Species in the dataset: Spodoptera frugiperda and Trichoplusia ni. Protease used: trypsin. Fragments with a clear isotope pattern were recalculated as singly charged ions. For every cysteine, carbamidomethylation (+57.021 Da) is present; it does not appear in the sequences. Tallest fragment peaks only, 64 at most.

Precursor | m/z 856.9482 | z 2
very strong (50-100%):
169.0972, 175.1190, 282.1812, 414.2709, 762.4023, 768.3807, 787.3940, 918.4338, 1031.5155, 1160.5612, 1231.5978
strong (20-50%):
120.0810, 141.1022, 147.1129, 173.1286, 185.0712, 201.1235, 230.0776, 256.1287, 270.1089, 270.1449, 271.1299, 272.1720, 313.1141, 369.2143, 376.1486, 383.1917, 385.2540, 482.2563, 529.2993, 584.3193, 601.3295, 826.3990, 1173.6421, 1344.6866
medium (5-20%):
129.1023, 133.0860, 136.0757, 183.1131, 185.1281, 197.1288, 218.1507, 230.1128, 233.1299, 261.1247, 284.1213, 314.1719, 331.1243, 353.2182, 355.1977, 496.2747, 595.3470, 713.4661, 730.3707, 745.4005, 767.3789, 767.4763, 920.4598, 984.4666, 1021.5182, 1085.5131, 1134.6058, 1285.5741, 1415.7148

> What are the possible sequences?
LSPALAELMGESELPR, 99%

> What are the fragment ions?
a2 173.1286, y1 175.1190, b2-H2O 183.1131, b2 201.1235, int(SPA) 256.1287, y2 272.1720, int(PAL) 282.1812, int(LAE) 314.1719, int(PALA) 353.2182, b4 369.2143, y3 385.2540, int(PALAEL) 595.3470, y5 601.3295, y6 730.3707, y7 787.3940, y8 918.4338, y9 1031.5155, y10 1160.5612, y11 1231.5978, y12 1344.6866, y13 1415.7148

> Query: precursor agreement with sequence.
Against the calculated m/z of 856.9480, the error is +0.2 ppm.

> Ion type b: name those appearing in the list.
b2 and b4.